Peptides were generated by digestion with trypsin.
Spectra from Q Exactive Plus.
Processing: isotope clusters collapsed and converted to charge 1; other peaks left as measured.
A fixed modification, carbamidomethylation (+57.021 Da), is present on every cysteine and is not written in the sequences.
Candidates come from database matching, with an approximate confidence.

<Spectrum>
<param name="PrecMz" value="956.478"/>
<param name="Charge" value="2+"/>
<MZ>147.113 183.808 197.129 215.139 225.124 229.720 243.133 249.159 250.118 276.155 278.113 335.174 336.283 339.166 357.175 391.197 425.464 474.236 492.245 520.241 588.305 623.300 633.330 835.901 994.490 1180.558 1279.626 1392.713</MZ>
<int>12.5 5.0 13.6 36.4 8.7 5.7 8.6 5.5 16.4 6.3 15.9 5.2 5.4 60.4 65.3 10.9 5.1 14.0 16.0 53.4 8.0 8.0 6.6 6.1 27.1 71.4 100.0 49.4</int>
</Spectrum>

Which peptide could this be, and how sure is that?
EINYIVWNEKEFAEK
Confidence: near certain

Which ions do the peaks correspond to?
y1 at 147.113 | a2 at 215.139 | b2-18 at 225.124 | b2 at 243.133 | internal-NY-28 at 250.118 | y2 at 276.155 | internal-NY at 278.113 | b3-18 at 339.166 | b3 at 357.175 | internal-INY at 391.197 | a4 at 492.245 | b4 at 520.241 | y5 at 623.300 | b5 at 633.330 | y8 at 994.490 | y9 at 1180.558 | y10 at 1279.626 | y11 at 1392.713

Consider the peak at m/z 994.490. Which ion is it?
m/z 994.490 is y8: the last 8 residues (NEKEFAEK), charge 1+.

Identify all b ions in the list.
b2, b3, b4 and b5.

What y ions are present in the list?
y1, y2, y5, y8, y9, y10 and y11.

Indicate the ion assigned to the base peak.
The signal at m/z 1279.626 is annotated y10: the last 10 residues (VWNEKEFAEK), charge 1+.